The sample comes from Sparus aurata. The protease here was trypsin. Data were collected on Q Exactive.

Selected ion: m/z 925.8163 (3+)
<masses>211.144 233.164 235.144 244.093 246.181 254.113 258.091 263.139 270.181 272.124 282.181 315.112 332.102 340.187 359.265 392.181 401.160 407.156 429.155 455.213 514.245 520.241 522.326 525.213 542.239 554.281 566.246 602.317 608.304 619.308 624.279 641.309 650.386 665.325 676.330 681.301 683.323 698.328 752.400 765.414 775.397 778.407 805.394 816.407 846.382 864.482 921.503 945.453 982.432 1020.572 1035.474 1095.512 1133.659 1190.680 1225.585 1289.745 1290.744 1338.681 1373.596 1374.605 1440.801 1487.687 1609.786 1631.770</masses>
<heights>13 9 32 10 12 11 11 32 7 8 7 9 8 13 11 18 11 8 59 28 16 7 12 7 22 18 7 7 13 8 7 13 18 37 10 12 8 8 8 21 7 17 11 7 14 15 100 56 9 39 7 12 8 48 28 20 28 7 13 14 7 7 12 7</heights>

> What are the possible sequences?
YVEPIEDVPC[Carbamidomethyl]GNIVGLVGVDQYLVK, probability 99%

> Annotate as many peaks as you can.
internal PI	211.144
a2	235.144
internal DQ	244.093
y2	246.181
internal PC[Carbamidomethyl]	258.091
b2	263.139
internal IVG	270.181
internal GVD	272.124
internal PC[Carbamidomethyl]G	315.112
internal C[Carbamidomethyl]GN	332.102
internal EPI	340.187
y3	359.265
b3	392.181
internal DQY	407.156
internal PC[Carbamidomethyl]GN	429.155
internal PIED	455.213
internal DQYL	520.241
y4	522.326
internal PC[Carbamidomethyl]GNI	542.239
internal PIEDV	554.281
b5	602.317
internal PC[Carbamidomethyl]GNIV	641.309
y5	650.386
y6	765.414
b7	846.382
y7	864.482
y8	921.503
b8	945.453
y9	1020.572
y10	1133.659
y11	1190.680
y12	1289.745
y12+i	1290.744
b12	1373.596
b12+i	1374.605

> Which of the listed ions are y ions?
y2, y3, y4, y5, y6, y7, y8, y9, y10, y11 and y12.

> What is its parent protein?
Elongation factor 2 (A0A1S6JYU2), residues 457 to 481 (shared; other genes: 1).

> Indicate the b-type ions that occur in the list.
b2, b3, b5, b7, b8 and b12.